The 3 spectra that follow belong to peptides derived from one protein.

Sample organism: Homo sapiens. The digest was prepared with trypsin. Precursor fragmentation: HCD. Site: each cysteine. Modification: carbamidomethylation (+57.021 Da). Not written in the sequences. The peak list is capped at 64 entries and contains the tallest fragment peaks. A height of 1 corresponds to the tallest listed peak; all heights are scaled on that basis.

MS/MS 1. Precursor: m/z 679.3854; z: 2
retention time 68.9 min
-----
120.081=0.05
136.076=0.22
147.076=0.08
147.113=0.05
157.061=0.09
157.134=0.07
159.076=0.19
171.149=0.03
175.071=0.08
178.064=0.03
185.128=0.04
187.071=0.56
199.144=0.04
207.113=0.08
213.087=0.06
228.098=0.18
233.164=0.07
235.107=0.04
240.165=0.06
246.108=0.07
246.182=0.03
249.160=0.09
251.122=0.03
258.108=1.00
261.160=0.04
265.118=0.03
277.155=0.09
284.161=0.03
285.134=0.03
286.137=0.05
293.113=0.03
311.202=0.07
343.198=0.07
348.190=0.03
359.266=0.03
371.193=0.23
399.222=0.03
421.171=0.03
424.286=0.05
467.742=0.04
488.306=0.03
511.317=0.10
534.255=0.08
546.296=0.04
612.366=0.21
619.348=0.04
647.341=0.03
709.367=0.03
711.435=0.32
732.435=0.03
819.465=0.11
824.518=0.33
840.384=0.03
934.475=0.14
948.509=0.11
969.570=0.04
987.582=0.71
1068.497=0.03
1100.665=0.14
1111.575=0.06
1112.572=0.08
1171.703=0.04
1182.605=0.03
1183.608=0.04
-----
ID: DAAIYLVTSLASK[+6.0201] (prob. 99%)
Labelled peaks: imm Y at 136.076, AI-CO internal at 157.134, a2 at 159.076, AI internal at 185.128, b2 at 187.071, y2 at 240.165, IY-CO internal at 249.160, b3 at 258.108, IY internal at 277.155, y3 at 311.202, a4 at 343.198, AIY internal at 348.190, b4 at 371.193, y4 at 424.286, y5 at 511.317, b5 at 534.255, y6 at 612.366, a6 at 619.348, b6 at 647.341, y7 at 711.435, y8 at 824.518, y9-H2O at 969.570, y9 at 987.582, y10 at 1100.665, y11 at 1171.703

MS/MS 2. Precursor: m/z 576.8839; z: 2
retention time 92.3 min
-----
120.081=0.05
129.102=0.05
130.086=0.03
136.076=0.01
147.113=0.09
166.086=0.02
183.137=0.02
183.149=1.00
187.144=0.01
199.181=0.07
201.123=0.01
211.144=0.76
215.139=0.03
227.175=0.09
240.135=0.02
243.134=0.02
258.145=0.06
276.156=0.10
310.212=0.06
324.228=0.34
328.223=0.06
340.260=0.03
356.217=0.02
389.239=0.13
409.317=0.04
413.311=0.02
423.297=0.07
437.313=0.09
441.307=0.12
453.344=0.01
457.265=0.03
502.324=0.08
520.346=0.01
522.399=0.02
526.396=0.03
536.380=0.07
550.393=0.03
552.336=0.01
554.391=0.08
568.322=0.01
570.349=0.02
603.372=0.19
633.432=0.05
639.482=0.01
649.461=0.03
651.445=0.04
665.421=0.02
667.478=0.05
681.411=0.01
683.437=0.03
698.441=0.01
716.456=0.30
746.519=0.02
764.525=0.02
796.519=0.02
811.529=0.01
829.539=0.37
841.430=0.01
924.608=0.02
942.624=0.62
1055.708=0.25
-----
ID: PLLLLTLLEK (prob. 99%)
Labelled peaks: y1-H2O at 129.102, y1-NH3 at 130.086, y1 at 147.113, a2 at 183.149, LT-CO internal at 187.144, LL-CO internal at 199.181, b2 at 211.144, LT internal at 215.139, LL internal at 227.175, LE internal at 243.134, y2-H2O at 258.145, y2 at 276.156, LLT-H2O internal at 310.212, b3 at 324.228, LLT internal at 328.223, LLL internal at 340.260, LLE internal at 356.217, y3 at 389.239, a4 at 409.317, b4 at 437.313, LLLT internal at 441.307, LLLL internal at 453.344, TLLE internal at 457.265, y4 at 502.324, a5 at 522.399, b5 at 550.393, y5 at 603.372, b6-H2O at 633.432, b6 at 651.445, y6-H2O at 698.441, y6 at 716.456, b7-H2O at 746.519, b7 at 764.525, y7-H2O at 811.529, y7 at 829.539, y8-H2O at 924.608, y8 at 942.624, y9 at 1055.708

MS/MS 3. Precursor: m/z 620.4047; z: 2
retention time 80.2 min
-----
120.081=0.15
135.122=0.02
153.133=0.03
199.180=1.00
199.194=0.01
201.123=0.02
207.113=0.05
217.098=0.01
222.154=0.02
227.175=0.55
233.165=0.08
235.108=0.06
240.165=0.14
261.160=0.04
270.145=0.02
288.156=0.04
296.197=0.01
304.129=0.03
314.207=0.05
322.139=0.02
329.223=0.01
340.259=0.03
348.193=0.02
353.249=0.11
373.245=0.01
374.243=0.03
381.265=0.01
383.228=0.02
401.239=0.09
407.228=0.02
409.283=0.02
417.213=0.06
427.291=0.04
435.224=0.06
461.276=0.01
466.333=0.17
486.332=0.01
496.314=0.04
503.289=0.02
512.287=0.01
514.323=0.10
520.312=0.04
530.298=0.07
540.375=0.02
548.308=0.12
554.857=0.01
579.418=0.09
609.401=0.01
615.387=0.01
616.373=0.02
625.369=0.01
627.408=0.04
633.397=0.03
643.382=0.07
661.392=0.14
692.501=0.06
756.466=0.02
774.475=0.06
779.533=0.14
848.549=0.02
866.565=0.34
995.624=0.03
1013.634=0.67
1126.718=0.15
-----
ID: ILFSSLILISK[+6.0201] (prob. 99%)
Labelled peaks: imm F at 120.081, y1-H2O at 135.122, y1 at 153.133, a2 at 199.180, SL internal at 201.123, FS-CO internal at 207.113, FS-H2O internal at 217.098, y2-H2O at 222.154, b2 at 227.175, LF-CO internal at 233.165, FS internal at 235.108, y2 at 240.165, LF internal at 261.160, SSL-H2O internal at 270.145, SSL internal at 288.156, SLI-H2O internal at 296.197, FSS-H2O internal at 304.129, SLI internal at 314.207, FSS internal at 322.139, LIL internal at 340.259, LFS internal at 348.193, y3 at 353.249, b3 at 374.243, y7-H2O++ at 381.265, SSLI internal at 401.239, SLIL internal at 427.291, LFSS internal at 435.224, b4 at 461.276, y4 at 466.333, a5 at 520.312, b5-H2O at 530.298, b5 at 548.308, y10-H2O++ at 554.857, y5 at 579.418, a6 at 633.397, b6-H2O at 643.382, b6 at 661.392, y6 at 692.501, b7-H2O at 756.466, b7 at 774.475, y7 at 779.533, y8-H2O at 848.549, y8 at 866.565, y9-H2O at 995.624, y9 at 1013.634, y10 at 1126.718

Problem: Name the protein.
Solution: Exportin-2 (CSE1L, P55060).

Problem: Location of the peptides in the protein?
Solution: PLLLLTLLEK (43-52), ILFSSLILISK (207-217), DAAIYLVTSLASK (428-440).

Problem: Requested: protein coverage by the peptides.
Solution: 34 of 971 residues covered (4%).